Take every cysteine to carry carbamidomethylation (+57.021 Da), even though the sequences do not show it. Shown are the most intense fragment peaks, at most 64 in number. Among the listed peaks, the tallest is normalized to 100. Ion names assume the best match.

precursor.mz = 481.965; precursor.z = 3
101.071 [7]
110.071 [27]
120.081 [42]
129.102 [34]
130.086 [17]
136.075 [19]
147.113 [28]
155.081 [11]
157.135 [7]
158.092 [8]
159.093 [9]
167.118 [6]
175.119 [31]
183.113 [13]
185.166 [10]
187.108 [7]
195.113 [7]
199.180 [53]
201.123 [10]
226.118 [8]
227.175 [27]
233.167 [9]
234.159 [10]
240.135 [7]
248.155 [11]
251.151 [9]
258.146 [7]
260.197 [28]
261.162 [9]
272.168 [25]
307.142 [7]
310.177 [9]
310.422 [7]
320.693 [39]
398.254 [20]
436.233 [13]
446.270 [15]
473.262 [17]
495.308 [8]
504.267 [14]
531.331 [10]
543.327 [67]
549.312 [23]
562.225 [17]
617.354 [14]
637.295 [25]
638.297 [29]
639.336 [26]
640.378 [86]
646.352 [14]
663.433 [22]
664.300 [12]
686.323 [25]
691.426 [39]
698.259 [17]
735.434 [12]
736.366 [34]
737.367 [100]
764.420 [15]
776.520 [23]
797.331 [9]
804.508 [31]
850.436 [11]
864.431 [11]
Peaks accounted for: 640.378 [y6] | 543.327 [y5] | 691.426 [b6] | 320.693 [y6++] | 804.508 [b7] | 175.119 [y1] | 272.168 [y5++] | 776.520 [a7] | 663.433 [a6] | 398.254 [b3] | 446.270 [y4] | 248.155 [b4++] | 495.308 [b4] | 158.092 [y1-NH3] | 101.071 [immonium Q]
Suggested sequence: LRQPPVLPPGLTR
Confidence: 99%
Also possible: nothing close
Calculated monoisotopic mass: 1442.8722 Da; Cleavages seen: 7 of 12; From protein: ubiquitinyl hydrolase 1 (TGME49_315860, S8ETM4); Protein positions: 3265-3277; Organism: Toxoplasma gondii

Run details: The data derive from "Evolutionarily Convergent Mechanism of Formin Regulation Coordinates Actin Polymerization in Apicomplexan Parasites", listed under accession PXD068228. In terms of species, the sample is from Toxoplasma gondii ME49. Conditions of this sample: strain: ME49; extract: in-gel tryptic digest. Enzyme used for proteolysis: trypsin. The mass spectrometer used for acquisition was Orbitrap Eclipse.